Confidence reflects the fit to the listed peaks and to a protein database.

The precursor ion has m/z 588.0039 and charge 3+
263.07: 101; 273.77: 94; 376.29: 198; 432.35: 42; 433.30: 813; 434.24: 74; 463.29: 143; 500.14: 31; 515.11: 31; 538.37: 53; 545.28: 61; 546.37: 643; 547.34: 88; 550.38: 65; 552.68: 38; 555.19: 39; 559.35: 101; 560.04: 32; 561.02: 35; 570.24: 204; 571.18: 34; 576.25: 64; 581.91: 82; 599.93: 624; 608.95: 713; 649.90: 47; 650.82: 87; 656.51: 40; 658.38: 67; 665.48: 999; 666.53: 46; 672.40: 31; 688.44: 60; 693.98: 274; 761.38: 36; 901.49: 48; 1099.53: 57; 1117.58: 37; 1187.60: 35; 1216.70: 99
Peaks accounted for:
- 376.29: y1
- 433.30: y2
- 546.37: y3
- 273.77: y3 2+
- 545.28: b5
- 658.38: b6
- 901.49: b9
- 1117.58: b11
- 559.35: b11 2+
- 1216.70: b12
- 608.95: b12 2+
- 665.48: b13 2+
- 693.98: b14 2+
- 649.90: y11-H2O 2+
- 1099.53: b11-H2O
- 550.38: b11-H2O 2+
- 599.93: b12-H2O 2+
- 656.51: b13-H2O 2+
- 581.91: parent-H2O 3+
- 434.24: y2 isotope
- 547.34: y3 isotope
Top candidate: LGQM[+15.9949]VLSGVDTVLGK[+229.1629], 0.99
Matched intensity: 82% | Bond coverage: 7 of 14 | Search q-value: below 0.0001 | Source protein: Perilipin-3 (PLIN3, O60664) | Residues: 181-195 | Species: Homo sapiens | Precursor neutral mass: 1760.990 Da

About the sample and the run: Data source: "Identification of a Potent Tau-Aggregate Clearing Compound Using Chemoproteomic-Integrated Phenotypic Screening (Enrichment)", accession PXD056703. The sample material stems from Homo sapiens. Sample details: strain: SH-SY5Y; material: cell lysate; extract: streptavidin enrichment of probe-labelled proteins. Enzyme used for proteolysis: trypsin. The mass spectrometer used was Orbitrap Fusion Lumos, with CID as the fragmentation method. Fragment tolerance: 0.5 m/z.